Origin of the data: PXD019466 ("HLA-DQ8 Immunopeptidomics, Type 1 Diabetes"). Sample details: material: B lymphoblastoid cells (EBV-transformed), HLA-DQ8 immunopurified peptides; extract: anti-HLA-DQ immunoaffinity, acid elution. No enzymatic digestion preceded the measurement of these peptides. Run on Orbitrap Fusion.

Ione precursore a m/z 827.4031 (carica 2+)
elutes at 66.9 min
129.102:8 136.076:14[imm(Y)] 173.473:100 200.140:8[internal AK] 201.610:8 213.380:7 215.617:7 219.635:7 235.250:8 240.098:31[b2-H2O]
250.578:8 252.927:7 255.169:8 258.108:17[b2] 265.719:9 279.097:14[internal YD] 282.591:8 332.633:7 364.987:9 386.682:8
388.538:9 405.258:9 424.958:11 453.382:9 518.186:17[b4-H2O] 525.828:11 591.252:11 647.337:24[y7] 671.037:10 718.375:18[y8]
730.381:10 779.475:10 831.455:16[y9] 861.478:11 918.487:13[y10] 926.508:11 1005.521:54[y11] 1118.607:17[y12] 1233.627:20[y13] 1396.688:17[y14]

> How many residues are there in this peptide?
Its length is 16 residues.

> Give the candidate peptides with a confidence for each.
EQYDLSSLAKSEGGLG
P(correct): 99%